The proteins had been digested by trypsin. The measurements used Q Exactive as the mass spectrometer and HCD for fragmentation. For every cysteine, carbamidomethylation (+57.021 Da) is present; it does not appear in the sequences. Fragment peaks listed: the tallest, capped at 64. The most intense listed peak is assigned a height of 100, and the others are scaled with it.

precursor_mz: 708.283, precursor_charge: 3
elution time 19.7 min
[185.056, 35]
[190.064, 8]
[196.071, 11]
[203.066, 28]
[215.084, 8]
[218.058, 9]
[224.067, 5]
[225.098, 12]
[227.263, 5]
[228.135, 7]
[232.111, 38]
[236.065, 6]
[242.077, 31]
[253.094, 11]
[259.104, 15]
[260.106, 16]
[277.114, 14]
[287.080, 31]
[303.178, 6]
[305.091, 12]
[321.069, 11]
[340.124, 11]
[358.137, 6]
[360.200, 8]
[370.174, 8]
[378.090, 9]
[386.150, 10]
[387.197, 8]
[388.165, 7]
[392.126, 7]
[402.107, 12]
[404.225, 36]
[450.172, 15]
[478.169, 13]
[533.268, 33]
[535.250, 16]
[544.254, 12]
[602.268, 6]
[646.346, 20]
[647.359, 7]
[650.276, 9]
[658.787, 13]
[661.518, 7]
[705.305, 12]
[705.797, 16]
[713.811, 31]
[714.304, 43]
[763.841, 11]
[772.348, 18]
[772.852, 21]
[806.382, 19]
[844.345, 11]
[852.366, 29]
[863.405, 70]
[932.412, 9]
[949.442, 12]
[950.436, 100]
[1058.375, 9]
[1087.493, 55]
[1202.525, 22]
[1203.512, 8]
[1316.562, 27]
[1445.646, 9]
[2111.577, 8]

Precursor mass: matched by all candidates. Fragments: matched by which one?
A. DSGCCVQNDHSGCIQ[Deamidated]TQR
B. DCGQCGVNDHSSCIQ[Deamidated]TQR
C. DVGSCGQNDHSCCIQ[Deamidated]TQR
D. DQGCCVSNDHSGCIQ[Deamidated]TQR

Choice A (DSGCCVQNDHSGCIQ[Deamidated]TQR).

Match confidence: 99%
Fragment assignments: y8 (950.44), y7 (863.41), y9 (1087.49), y12-NH3(2+) (714.30), int(CV-CO) (232.11), y3 (404.23), b2-H2O (185.06), y4 (533.27), int(SGC-H2O) (287.08), y12-H2O(2+) (713.81), b3-H2O (242.08), y14(2+) (852.37), b2 (203.07), y11 (1316.56), y10 (1202.53), y13(2+) iso1 (772.85), y5 (646.35), y6 (806.38), y13(2+) (772.35), int(CV) (260.11), y9-H2O(2+) (535.25), y11(2+) (658.79), y9(2+) (544.25), int(HS) (225.10), int(SGC) (305.09), b4-H2O (402.11), int(DHS) (340.12), y13-NH3(2+) (763.84), int(DH) (253.09), int(CC) (321.07), int(GC) (218.06), int(GCC) (378.09), y11-NH3(2+) (650.28), y3-NH3 (387.20), int(GC-CO) (190.06), int(CVQ) (388.17), int(VQ) (228.14), y2 (303.18), int(QND) (358.14)